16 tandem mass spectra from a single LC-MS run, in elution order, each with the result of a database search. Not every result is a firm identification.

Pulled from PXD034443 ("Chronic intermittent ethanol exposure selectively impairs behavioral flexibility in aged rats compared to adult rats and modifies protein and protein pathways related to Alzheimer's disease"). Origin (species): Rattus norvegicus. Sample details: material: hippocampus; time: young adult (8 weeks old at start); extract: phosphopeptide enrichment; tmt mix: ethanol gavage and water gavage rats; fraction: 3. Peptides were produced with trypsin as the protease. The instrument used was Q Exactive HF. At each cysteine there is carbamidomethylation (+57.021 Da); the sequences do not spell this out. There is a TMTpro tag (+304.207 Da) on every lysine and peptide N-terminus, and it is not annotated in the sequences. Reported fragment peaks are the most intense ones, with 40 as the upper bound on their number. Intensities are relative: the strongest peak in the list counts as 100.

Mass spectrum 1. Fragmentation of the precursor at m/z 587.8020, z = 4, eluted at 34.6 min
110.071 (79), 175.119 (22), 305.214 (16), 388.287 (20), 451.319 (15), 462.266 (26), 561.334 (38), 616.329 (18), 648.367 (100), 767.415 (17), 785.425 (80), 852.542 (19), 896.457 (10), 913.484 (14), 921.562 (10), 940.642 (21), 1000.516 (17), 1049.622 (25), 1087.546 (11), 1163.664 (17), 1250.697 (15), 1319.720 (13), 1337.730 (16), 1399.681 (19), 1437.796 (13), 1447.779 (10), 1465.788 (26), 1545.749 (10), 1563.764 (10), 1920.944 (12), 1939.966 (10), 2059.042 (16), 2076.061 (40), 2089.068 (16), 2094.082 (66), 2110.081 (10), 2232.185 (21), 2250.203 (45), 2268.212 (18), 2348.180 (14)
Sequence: KDS[Phospho]QNSSQHSVSSLR
Probability correct: 0.99
Runners-up: none close
Elemental formula: C81[13C]14H161N26[15N]4O36P | Monoisotopic mass: 2347.1778 Da | Precursor mass error: +0.4 ppm | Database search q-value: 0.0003 | Order taken from the database: K1-D2, S3-N5, S12-L14
Fragment matches: 175.119 is y1, 462.266 is y4, 561.334 is y5, 648.367 is y6, 785.425 is y7, 913.484 is y8, 1000.516 is y9, 1087.546 is y10, 852.542 is b2, 1563.764 is b8, 767.415 is y7-H2O, 896.457 is y8-NH3, 921.562 is b3-H3PO4, 1049.622 is b4-H3PO4, 1163.664 is b5-H3PO4, 1250.697 is b6-H3PO4, 1337.730 is b7-H3PO4, 1465.788 is b8-H3PO4, 1545.749 is b8-H2O, 2348.180 is parent, 110.071 is H immonium, 305.214 is tag ion

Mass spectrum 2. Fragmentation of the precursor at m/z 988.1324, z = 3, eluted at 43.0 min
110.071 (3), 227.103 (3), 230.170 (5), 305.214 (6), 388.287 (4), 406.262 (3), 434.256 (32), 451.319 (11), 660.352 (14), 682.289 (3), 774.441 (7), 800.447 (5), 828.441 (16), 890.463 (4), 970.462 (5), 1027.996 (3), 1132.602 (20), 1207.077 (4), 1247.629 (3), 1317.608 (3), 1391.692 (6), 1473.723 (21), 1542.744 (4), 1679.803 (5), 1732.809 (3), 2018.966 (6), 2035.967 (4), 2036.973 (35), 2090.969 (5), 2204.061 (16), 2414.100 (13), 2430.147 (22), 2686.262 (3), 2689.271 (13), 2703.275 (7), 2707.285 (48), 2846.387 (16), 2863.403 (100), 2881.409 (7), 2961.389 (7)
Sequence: EPEPAPPYHS[Phospho]PEDSRDHADK
Probability correct: 0.99
Runners-up: none close
Elemental formula: C113[13C]14H191N30[15N]4O45P | Monoisotopic mass: 2961.3791 Da | Precursor mass error: -1.3 ppm | Order taken from the database: P2-E3, P4-A5, P6-S10, P11-E12, S14-D16, H17-D19
Fragment matches: 451.319 is y1, 774.441 is y4, 1132.602 is y7, 1247.629 is y8, 1473.723 is y10, 434.256 is b1, 660.352 is b3, 828.441 is b5, 1542.744 is y11-H3PO4, 1679.803 is y12-H3PO4, 970.462 is y14-H3PO4²⁺, 2036.973 is y15-H3PO4, 1391.692 is b10-H3PO4, 1732.809 is b13-H3PO4, 2090.969 is b16-H3PO4, 2414.100 is b19-H3PO4, 406.262 is a1, 800.447 is a5, 227.103 is int. PE, 110.071 is H immonium, 305.214 is tag ion

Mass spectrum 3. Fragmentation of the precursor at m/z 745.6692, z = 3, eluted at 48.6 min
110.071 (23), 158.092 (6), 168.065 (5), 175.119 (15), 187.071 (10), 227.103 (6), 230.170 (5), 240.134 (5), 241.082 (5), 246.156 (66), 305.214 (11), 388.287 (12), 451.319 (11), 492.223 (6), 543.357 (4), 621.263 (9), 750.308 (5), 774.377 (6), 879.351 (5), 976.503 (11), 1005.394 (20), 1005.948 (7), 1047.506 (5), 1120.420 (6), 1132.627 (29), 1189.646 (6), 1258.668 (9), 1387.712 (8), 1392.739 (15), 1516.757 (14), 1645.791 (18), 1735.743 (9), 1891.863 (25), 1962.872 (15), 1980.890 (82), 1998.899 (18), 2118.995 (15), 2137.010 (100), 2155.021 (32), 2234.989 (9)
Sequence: RVIENTDGS[Phospho]EEEMDAR
Probability correct: 0.99
Runners-up: none close
Elemental formula: C80[13C]7H145N24[15N]2O38PS | Monoisotopic mass: 2233.9847 Da | Precursor mass error: +0.5 ppm | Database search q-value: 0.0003 | Taxon: Rattus norvegicus | Order taken from the database: R1-D7, M13-D14
Fragment matches: 175.119 is y1, 246.156 is y2, 492.223 is y4, 621.263 is y5, 750.308 is y6, 879.351 is y7, 1132.627 is b7, 1189.646 is b8, 158.092 is y1-NH3, 1005.394 is y9-H3PO4, 1120.420 is y10-H3PO4, 543.357 is b2-NH3, 1258.668 is b9-H3PO4, 1387.712 is b10-H3PO4, 1516.757 is b11-H3PO4, 1645.791 is b12-H3PO4, 1891.863 is b14-H3PO4, 2234.989 is parent, 305.214 is tag ion

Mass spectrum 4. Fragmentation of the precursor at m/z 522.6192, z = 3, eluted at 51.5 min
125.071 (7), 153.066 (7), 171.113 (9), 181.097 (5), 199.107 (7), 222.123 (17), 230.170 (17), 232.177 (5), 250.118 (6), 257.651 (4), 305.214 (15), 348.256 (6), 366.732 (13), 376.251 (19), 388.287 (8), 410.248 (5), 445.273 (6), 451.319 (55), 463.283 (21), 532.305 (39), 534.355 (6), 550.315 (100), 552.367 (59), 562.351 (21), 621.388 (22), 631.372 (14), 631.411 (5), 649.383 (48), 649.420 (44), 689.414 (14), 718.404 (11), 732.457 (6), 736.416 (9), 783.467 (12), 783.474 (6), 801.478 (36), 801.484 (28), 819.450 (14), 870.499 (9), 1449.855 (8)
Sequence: ASSVST[Phospho]PTK
Probability correct: 0.99
Runners-up: none close
Elemental formula: C52[13C]14H115N12[15N]4O24P | Monoisotopic mass: 1564.8359 Da | Precursor mass error: -0.1 ppm | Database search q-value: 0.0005 | Taxon: Rattus norvegicus | Order taken from the database: none
Fragment matches: 451.319 is y1, 552.367 is y2, 649.420 is y3, 376.251 is b1, 463.283 is b2, 550.315 is b3, 649.383 is b4, 736.416 is b5, 534.355 is y2-H2O, 631.411 is y3-H2O, 732.457 is y4-H3PO4, 366.732 is y4-H3PO4²⁺, 410.248 is y5-H3PO4²⁺, 445.273 is b2-H2O, 532.305 is b3-H2O, 631.372 is b4-H2O, 718.404 is b5-H2O, 819.450 is b6-H3PO4, 348.256 is a1, 621.388 is a4, 171.113 is int. PT-CO, 181.097 is int. PT-H2O, 199.107 is int. PT, 305.214 is tag ion

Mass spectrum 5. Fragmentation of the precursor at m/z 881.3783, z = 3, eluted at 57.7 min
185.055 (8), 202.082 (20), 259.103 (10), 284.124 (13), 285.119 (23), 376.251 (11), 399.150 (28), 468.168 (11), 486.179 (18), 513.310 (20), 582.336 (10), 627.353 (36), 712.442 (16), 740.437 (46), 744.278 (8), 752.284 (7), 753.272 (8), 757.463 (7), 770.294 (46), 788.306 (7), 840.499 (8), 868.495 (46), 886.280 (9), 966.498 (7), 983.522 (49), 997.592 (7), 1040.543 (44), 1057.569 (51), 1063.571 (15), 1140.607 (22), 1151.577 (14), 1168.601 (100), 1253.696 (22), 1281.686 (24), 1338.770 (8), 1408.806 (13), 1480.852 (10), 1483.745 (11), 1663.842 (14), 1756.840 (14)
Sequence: AHNLQDGQISDTGDPGEDSTS[Phospho]N
Probability correct: 0.70
Runners-up: AHNLQDGQISDTGDPGEDS[Phospho]TSN 0.20; AHNLQDGQISDTGDPGEDST[Phospho]SN 0.05
Too few site-determining ions to place the modification firmly.
Taxon: Rattus norvegicus
Fragment matches (first sequence): 886.280 is y8, 376.251 is b1, 513.310 is b2, 627.353 is b3, 740.437 is b4, 868.495 is b5, 983.522 is b6, 1040.543 is b7, 1168.601 is b8, 1281.686 is b9, 1483.745 is b11, 1756.840 is b14, 202.082 is y2-H3PO4, 788.306 is y8-H3PO4, 966.498 is b6-NH3, 1151.577 is b8-NH3, 712.442 is a4, 840.499 is a5, 1140.607 is a8, 1253.696 is a9, 284.124 is int. PGE, 399.150 is int. DPGE, 486.179 is int. PGEDS

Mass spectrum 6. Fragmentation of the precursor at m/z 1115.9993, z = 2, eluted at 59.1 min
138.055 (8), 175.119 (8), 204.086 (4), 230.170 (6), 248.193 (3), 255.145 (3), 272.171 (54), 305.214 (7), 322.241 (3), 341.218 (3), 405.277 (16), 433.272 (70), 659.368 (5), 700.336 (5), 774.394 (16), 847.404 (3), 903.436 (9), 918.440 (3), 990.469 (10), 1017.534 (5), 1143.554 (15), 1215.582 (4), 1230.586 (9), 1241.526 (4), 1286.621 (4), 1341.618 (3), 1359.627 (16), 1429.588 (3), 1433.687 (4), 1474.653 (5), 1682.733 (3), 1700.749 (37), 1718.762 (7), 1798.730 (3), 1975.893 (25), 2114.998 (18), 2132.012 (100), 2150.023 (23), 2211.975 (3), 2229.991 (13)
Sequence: QPEDESPQAFSQSGS[Phospho]PR
Probability correct: 0.90
Runners-up: QPEDESPQAFSQS[Phospho]GSPR 0.05
Too few site-determining ions to place the modification firmly.
Elemental formula: C84[13C]7H141N24[15N]2O37P | Monoisotopic mass: 2229.9864 Da | Precursor mass error: -1.1 ppm | Order taken from the database: P2-E3, P7-Q8, S11-S15
Fragment matches (first sequence): 175.119 is y1, 272.171 is y2, 1241.526 is y11, 1798.730 is y16, 433.272 is b1, 659.368 is b3, 774.394 is b4, 903.436 is b5, 990.469 is b6, 1215.582 is b8, 1286.621 is b9, 1433.687 is b10, 255.145 is y2-NH3, 700.336 is y7-H3PO4, 847.404 is y8-H3PO4, 918.440 is y9-H3PO4, 1143.554 is y11-H3PO4, 1230.586 is y12-H3PO4, 1359.627 is y13-H3PO4, 1474.653 is y14-H3PO4, 1700.749 is y16-H3PO4, 405.277 is a1, 305.214 is tag ion

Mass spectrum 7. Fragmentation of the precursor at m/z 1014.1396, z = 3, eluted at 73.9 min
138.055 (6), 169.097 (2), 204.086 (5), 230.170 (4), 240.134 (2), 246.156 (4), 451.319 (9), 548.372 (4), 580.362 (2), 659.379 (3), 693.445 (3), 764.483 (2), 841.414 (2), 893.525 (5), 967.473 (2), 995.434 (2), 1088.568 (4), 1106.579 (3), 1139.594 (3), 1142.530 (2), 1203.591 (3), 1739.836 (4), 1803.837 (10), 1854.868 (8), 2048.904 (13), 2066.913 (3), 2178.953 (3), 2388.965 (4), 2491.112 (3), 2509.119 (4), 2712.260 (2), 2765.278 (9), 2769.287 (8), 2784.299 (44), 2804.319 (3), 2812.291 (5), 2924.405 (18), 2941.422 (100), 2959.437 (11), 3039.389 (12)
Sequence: RES[Phospho]VASGDDRAEEDMDEALEK
Probability correct: 0.75
Runners-up: RESVAS[Phospho]GDDRAEEDMDEALEK 0.15
Too few site-determining ions to place the modification firmly.
Taxon: Rattus norvegicus
Fragment matches (first sequence): 451.319 is y1, 580.362 is y2, 693.445 is y3, 764.483 is y4, 893.525 is y5, 1139.594 is y7, 1739.836 is y12, 1854.868 is y13, 1142.530 is y18²⁺, 659.379 is b3-H3PO4, 1088.568 is b8-H3PO4, 1203.591 is b9-H3PO4, 1803.837 is b14-H3PO4, 2178.953 is b17-H3PO4

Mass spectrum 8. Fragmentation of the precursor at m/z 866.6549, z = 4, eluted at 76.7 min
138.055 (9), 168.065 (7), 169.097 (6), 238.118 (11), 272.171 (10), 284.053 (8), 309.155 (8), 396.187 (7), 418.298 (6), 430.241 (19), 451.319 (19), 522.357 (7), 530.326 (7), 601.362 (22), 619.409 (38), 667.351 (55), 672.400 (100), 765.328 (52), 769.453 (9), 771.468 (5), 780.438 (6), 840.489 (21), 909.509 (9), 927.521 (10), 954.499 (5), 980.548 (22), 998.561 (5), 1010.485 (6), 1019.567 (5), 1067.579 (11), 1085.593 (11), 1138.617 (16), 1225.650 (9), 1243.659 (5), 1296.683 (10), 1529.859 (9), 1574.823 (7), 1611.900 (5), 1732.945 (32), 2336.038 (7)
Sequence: GPAAAPASASASALSAGSSSSCSSSSSLPAS[Phospho]PASR
Probability correct: 0.90
Runners-up: none close
Elemental formula: C130[13C]7H229N40[15N]2O58PS | Monoisotopic mass: 3462.5895 Da | Precursor mass error: +0.3 ppm | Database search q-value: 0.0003 | Taxon: Rattus norvegicus | Order taken from the database: G1-A3, A11-S12, A13-L28, P29-S31, P32-R35
Fragment matches: 430.241 is y4, 765.328 is y7, 530.326 is b3, 601.362 is b4, 672.400 is b5, 769.453 is b6, 840.489 is b7, 927.521 is b8, 998.561 is b9, 1085.593 is b10, 1243.659 is b12, 667.351 is y7-H3PO4, 780.438 is y8-H3PO4, 954.499 is y10-H3PO4, 909.509 is b8-H2O, 980.548 is b9-H2O, 1067.579 is b10-H2O, 1138.617 is b11-H2O, 1225.650 is b12-H2O, 1296.683 is b13-H2O, 169.097 is int. PA

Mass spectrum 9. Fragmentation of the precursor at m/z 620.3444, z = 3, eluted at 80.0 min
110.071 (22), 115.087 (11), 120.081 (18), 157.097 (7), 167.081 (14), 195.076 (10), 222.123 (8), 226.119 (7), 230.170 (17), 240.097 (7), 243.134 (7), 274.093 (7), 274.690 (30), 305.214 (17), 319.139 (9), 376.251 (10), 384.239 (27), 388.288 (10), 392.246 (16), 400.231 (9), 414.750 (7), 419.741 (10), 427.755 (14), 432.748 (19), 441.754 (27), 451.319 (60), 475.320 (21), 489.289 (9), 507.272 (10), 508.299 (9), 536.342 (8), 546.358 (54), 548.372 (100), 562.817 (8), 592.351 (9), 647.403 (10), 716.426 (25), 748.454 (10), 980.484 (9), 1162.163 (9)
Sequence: AVATS[Phospho]PSLEAPK
Probability correct: 0.95
Runners-up: none close
Elemental formula: C67[13C]14H138N15[15N]4O27P | Monoisotopic mass: 1858.0098 Da | Precursor mass error: +0.8 ppm | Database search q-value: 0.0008 | Taxon: Rattus norvegicus | Order taken from the database: S5-L8, E9-A10
Fragment matches: 451.319 is y1, 548.372 is y2, 274.690 is y2²⁺, 748.454 is y4, 376.251 is b1, 475.320 is b2, 546.358 is b3, 647.403 is b4, 716.426 is b5-H3PO4, 980.484 is b7-H2O, 243.134 is int. LE, 305.214 is tag ion

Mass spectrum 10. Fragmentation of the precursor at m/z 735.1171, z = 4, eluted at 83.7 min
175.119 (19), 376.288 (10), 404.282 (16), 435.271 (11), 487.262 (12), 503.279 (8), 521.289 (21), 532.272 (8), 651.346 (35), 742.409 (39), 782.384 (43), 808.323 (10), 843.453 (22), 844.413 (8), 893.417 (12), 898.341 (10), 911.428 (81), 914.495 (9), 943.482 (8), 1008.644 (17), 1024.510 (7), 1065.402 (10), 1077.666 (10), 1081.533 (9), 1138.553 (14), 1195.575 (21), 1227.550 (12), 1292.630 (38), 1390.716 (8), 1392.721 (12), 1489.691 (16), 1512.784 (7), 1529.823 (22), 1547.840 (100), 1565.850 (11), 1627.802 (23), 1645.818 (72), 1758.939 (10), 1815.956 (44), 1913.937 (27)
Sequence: RKDS[Phospho]NGPSDPGGGIEMSEFIR
Probability correct: 0.80
Runners-up: RKDSNGPS[Phospho]DPGGGIEMSEFIR 0.20
Too few site-determining ions to place the modification firmly.
Taxon: Rattus norvegicus
Fragment matches (first sequence): 175.119 is y1, 435.271 is y3, 651.346 is y5, 782.384 is y6, 911.428 is y7, 1024.510 is y8, 1081.533 is y9, 1138.553 is y10, 1195.575 is y11, 1292.630 is y12, 1008.644 is b3, 1645.818 is b9, 1913.937 is b13, 893.417 is y7-H2O, 1077.666 is b4-H3PO4, 1512.784 is b8-H2O, 1547.840 is b9-H3PO4, 1627.802 is b9-H2O, 1758.939 is b12-H3PO4, 1815.956 is b13-H3PO4

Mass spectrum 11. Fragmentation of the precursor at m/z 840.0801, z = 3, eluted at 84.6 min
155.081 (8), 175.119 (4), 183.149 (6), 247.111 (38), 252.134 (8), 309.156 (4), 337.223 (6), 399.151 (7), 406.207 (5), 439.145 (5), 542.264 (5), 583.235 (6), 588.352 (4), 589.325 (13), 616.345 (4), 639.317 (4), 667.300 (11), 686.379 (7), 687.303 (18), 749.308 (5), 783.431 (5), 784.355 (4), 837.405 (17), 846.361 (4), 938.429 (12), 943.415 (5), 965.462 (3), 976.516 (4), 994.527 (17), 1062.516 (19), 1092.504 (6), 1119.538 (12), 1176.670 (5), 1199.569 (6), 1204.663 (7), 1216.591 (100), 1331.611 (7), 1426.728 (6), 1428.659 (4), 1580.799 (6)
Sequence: S[Phospho]TGGPPGPGPLPGPQGLSSSSGSR
Probability correct: 0.70
Runners-up: ST[Phospho]GGPPGPGPLPGPQGLSSSSGSR 0.25
Too few site-determining ions to place the modification firmly.
Taxon: Rattus norvegicus
Fragment matches (first sequence): 175.119 is y1, 406.207 is y4, 667.300 is y7, 837.405 is y9, 965.462 is y10, 1062.516 is y11, 1119.538 is y12, 1216.591 is y13, 1426.728 is y15, 1580.799 is y17, 687.303 is b4, 784.355 is b5, 938.429 is b7, 1092.504 is b9, 1199.569 is y13-NH3, 589.325 is b4-H3PO4, 686.379 is b5-H3PO4, 783.431 is b6-H3PO4, 994.527 is b9-H3PO4, 1204.663 is b11-H3PO4, 155.081 is int. GP, 252.134 is int. GPP, 309.156 is int. GGPP

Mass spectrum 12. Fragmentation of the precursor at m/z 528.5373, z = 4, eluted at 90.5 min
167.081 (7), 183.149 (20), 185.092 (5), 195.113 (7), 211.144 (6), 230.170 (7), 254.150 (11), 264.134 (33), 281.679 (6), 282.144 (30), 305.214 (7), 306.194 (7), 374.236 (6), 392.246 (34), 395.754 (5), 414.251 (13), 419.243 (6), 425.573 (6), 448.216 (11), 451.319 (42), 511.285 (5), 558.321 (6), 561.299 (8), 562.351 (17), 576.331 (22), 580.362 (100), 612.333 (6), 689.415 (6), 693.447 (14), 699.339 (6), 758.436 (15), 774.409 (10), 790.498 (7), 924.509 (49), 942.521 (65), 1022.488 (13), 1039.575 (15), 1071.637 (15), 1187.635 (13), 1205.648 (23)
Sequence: SPSLS[Phospho]PSPPSPIEK
Probability correct: 0.90
Runners-up: SPSLSPS[Phospho]PPSPIEK 0.05
Too few site-determining ions to place the modification firmly.
Elemental formula: C79[13C]14H154N17[15N]4O31P | Monoisotopic mass: 2110.1208 Da | Precursor mass error: -0.3 ppm | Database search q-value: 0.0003 | Taxon: Rattus norvegicus | Order taken from the database: P2-S3, S5-S7, P8-S10
Fragment matches (first sequence): 451.319 is y1, 580.362 is y2, 693.447 is y3, 790.498 is y4, 395.754 is y4²⁺, 1071.637 is y7, 392.246 is b1, 576.331 is b3, 689.415 is b4, 562.351 is y2-H2O, 281.679 is y2-H2O²⁺, 558.321 is b3-H2O, 758.436 is b5-H3PO4, 942.521 is b7-H3PO4, 1022.488 is b7-H2O, 1039.575 is b8-H3PO4, 167.081 is int. PS-H2O, 183.149 is int. PI-CO, 185.092 is int. PS, 195.113 is int. PP, 211.144 is int. PI, 264.134 is int. PSP-H2O, 282.144 is int. PSP, 305.214 is tag ion

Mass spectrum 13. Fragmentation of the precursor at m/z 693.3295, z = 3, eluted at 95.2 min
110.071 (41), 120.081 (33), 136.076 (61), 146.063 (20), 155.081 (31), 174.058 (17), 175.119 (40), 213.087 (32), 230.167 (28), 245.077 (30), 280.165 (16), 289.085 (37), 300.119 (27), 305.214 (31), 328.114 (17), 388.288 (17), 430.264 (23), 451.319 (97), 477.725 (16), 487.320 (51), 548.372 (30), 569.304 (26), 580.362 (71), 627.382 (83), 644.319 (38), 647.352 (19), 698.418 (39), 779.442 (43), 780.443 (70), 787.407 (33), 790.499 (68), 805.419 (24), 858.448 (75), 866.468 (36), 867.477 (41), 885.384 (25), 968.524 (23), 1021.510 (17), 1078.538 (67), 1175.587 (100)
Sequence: T[Phospho]VCGTPGYCAPEILR
Probability correct: 0.99
Runners-up: none close
Elemental formula: C80[13C]7H142N21[15N]2O29PS2 | Monoisotopic mass: 2076.9698 Da | Precursor mass error: -1.5 ppm | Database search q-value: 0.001 | Taxon: Rattus norvegicus | Order taken from the database: T1-T5, P11-L14
Fragment matches: 175.119 is y1, 627.382 is y5, 698.418 is y6, 858.448 is y7, 1021.510 is y8, 1078.538 is y9, 1175.587 is y10, 487.320 is b2-H3PO4, 647.352 is b3-H3PO4, 805.419 is b5-H3PO4, 885.384 is b5-H2O, 136.076 is Y immonium, 305.214 is tag ion

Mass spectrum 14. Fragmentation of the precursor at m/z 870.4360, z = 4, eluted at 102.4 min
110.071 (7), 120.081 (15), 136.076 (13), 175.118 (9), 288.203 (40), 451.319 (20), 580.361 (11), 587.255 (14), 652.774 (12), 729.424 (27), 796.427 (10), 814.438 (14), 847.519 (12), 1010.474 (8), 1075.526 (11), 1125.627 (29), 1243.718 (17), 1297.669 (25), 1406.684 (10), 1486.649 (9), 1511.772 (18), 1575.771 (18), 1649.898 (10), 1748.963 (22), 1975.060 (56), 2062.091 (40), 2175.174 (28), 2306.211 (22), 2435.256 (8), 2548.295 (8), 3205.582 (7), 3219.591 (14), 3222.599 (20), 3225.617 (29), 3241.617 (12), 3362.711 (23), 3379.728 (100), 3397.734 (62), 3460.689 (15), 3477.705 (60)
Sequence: RGS[Phospho]MNNEMLSPEVGPVRDPLADGVEVLGR
Probability correct: 0.90
Runners-up: none close
Elemental formula: C137[13C]7H242N41[15N]2O50PS2 | Monoisotopic mass: 3477.7070 Da | Precursor mass error: +2.3 ppm | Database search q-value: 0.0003 | Taxon: Rattus norvegicus | Order taken from the database: R1-N6, P11-E12, G14-D18, P19-D22, G23-G28
Fragment matches: 175.118 is y1, 729.424 is y7, 1125.627 is y11, 1649.898 is y16, 1748.963 is y17, 1975.060 is y19, 2062.091 is y20, 2175.174 is y21, 2306.211 is y22, 2435.256 is y23, 587.255 is b7²⁺, 652.774 is b8²⁺, 1075.526 is b7-H3PO4, 1406.684 is b10-H3PO4, 1486.649 is b10-H2O

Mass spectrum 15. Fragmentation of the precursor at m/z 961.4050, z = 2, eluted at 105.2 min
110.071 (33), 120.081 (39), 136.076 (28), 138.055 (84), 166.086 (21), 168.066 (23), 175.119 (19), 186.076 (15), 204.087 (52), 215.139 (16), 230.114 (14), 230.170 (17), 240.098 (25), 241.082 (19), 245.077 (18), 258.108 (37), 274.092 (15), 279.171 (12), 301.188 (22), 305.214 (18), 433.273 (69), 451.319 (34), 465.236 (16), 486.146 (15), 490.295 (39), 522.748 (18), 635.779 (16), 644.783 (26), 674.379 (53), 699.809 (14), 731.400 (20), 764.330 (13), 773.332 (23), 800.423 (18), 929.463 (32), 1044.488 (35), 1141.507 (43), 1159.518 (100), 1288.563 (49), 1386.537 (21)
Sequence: QGPSGS[Phospho]EDDEQELF
Probability correct: 0.99
Runners-up: none close
Elemental formula: C71[13C]7H118N17[15N]2O35P | Monoisotopic mass: 1920.7951 Da | Precursor mass error: +0.2 ppm | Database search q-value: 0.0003 | Taxon: Rattus norvegicus | Order taken from the database: P3-S4, S6-E10, Q11-E12
Fragment matches: 166.086 is y1, 279.171 is y2, 433.273 is b1, 490.295 is b2, 674.379 is b4, 731.400 is b5, 1386.537 is b10, 800.423 is b6-H3PO4, 929.463 is b7-H3PO4, 1044.488 is b8-H3PO4, 1159.518 is b9-H3PO4, 1288.563 is b10-H3PO4, 230.114 is int. EQ-CO, 240.098 is int. EQ-H2O, 245.077 is int. ED, 258.108 is int. EQ, 120.081 is F immonium, 305.214 is tag ion

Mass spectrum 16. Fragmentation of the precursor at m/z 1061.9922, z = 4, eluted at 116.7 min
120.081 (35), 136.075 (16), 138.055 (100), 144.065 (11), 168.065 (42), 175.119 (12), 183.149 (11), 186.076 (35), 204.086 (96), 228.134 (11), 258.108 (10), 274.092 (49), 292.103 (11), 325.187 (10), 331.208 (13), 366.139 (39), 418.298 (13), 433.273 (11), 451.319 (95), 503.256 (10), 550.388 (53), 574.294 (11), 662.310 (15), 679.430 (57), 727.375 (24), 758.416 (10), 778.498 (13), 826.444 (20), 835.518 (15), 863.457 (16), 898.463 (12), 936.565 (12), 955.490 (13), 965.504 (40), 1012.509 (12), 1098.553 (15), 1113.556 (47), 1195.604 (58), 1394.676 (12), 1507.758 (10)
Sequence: VYCVEGTPINFS[Phospho]TATSLSDLTIES[Phospho]PPNELAAGDGVR
Probability correct: 0.15
Runners-up: VYCVEGTPINFSTATS[Phospho]LSDLTIES[Phospho]PPNELAAGDGVR 0.15; VYCVEGTPINFSTATSLS[Phospho]DLTIES[Phospho]PPNELAAGDGVR 0.15; VYCVEGTPINFSTATSLSDLT[Phospho]IES[Phospho]PPNELAAGDGVR 0.05; other 0.50
Too few site-determining ions to place the modification firmly.
Fragment matches (first sequence): 175.119 is y1, 331.208 is y3, 503.256 is y5, 574.294 is y6, 758.416 is y8, 1098.553 is y11, 1195.604 is y12, 727.375 is b3, 826.444 is b4, 955.490 is b5, 1012.509 is b6, 1113.556 is b7, 325.187 is int. PIN, 120.081 is F immonium, 136.075 is Y immonium